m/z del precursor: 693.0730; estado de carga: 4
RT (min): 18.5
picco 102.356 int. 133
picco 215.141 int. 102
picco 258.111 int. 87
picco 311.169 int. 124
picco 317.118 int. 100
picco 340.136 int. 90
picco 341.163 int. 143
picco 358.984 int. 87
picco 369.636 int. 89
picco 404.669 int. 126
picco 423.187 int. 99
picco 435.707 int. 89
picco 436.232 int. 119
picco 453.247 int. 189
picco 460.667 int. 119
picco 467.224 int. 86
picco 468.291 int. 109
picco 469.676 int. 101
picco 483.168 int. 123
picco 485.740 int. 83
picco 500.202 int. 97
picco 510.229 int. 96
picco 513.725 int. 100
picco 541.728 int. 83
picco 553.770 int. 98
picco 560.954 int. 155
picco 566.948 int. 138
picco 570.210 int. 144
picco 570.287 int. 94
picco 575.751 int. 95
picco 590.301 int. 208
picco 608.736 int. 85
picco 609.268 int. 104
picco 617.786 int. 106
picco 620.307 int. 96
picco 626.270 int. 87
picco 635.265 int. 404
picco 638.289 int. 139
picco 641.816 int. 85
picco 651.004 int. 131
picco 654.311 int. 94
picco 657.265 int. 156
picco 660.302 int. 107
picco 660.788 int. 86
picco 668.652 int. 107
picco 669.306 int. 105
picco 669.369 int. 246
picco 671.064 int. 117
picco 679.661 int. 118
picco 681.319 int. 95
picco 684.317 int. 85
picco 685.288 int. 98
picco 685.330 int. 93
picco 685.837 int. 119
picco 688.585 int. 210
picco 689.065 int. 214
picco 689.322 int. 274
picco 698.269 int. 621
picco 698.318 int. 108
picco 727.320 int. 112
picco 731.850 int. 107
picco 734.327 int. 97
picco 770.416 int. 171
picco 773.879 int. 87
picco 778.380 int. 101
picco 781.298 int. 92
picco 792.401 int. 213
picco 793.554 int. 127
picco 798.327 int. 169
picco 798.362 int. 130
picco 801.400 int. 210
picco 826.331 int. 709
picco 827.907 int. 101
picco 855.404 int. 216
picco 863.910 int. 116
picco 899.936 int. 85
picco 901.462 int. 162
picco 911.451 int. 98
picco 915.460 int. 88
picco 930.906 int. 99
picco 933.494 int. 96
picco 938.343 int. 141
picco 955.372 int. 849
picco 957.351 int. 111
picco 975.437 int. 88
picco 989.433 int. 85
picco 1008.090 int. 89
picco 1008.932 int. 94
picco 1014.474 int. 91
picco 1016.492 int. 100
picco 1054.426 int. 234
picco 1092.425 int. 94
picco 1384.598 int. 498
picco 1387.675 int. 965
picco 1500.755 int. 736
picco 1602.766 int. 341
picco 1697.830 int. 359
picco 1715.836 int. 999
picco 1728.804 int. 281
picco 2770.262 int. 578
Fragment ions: 453.25 (y4), 590.30 (y5 +H), 933.49 (y8 +ETL), 1387.68 (y12), 1500.76 (y13 +I), 801.40 (y14(2+) +T), 1715.84 (y15 +N), 483.17 (b4), 570.21 (b5 +S), 698.27 (b6 +Q), 826.33 (b8 +GA), 955.37 (b9 +E), 1054.43 (b10 +V), 635.27 (b12(2+) +NT), 727.32 (b20(3+)), 915.46 (y8-H2O), 641.82 (y11-H2O(2+)), 685.33 (y12-H2O(2+)), 792.40 (y14-H2O(2+)), 1697.83 (y15-H2O), 369.64 (b7-NH3(2+)), 404.67 (b8-H2O(2+)), 938.34 (b9-NH3), 469.68 (b9-NH3(2+)), 626.27 (b12-H2O(2+)), 798.33 (a8), 215.14 (int(TI)), 258.11 (int(GAE)), 467.22 (int(ISEH)), 685.84 (y12-H2O(2+) isotope)
Proposed peptide: GC(cam)QHSQGAEVNTISEHTETLHLSPH (prob. 0.99)
Chemical formula: C114H177N37O42S
Precursor error: +2.0 ppm
Share of listed intensity explained: 48%
Bond coverage: 12 of 24
Organism: Mus musculus
Observed mass: 2768.263 Da
Residues whose order the peaks leave open: G1-H4, G7-A8, S14-T17, E18-L20, L22-H25

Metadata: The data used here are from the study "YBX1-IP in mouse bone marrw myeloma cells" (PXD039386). Organism: Mus musculus. Proteins interacting with YBX1 were immunoprecipitated from total lysate of mouse bone marrow myeloma cells using a YBX1 antibody and identified by mass spectrometry. Recorded for this sample: material: bone marrow myeloma cells; treatment: immunoprecipitation with anti-YBX1 antibody; extract: YBX1 immunoprecipitate, in-gel trypsin digest. The digest was prepared with trypsin. The mass spectrometer used was Q Exactive HF, with CID as the fragmentation method.